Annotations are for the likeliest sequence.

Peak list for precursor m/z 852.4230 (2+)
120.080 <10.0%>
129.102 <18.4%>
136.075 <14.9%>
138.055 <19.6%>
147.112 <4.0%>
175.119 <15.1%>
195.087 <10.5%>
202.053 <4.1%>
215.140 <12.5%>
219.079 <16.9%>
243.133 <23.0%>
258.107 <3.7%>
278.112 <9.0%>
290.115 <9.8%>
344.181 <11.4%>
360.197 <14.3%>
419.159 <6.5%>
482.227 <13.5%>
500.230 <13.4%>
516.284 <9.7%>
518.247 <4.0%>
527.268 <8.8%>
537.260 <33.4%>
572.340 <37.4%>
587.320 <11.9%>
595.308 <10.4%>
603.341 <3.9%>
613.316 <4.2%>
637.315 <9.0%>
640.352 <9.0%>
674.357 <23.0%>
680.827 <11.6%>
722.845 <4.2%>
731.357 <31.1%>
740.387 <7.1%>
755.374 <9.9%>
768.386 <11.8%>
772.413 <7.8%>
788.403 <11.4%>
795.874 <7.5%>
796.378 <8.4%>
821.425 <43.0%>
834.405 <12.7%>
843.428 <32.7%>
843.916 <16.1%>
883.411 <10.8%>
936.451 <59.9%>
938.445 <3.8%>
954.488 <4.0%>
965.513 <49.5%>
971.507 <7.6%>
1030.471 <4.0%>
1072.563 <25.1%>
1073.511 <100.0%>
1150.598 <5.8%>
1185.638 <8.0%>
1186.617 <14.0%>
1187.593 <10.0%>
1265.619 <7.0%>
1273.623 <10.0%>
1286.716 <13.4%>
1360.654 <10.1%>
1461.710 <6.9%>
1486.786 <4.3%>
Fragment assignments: 175.12 is y1 +R, 360.20 is y3 +AN, 516.28 is y5 +GV, 587.32 is y6 +A, 674.36 is y7 +S, 821.43 is y8 +F, 936.45 is y9 +D, 1073.51 is y10 +H, 537.26 is y10^2, 1273.62 is y12 +SI, 637.32 is y12^2, 1360.65 is y13 +S, 680.83 is y13^2, 1461.71 is y14 +T, 731.36 is y14^2, 795.87 is y15^2 +E, 243.13 is b2 +LE, 344.18 is b3 +T, 518.25 is b5 +SS, 768.39 is b7 +IH, 883.41 is b8 +D, 1030.47 is b9 +F, 722.85 is y14-NH3^2, 500.23 is b5-H2O, 613.32 is b6-H2O, 215.14 is a2, 740.39 is a7, 843.92 is p-NH3^2, 120.08 is immonium F, 796.38 is y15^2 13C
Sequence: LETSSIHDFSAGVANR
Confidence in the match: 0.99
PTMs: none | Share of listed intensity explained: 56% | Backbone bonds with an ion: 13 of 15 | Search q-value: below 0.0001 | Stretches of unproven order: G12-V13, A14-N15

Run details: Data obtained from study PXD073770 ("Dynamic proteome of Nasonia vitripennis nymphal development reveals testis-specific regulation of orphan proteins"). The sample was prepared from Nasonia vitripennis. Protease used: trypsin. Instrument: Q Exactive HF.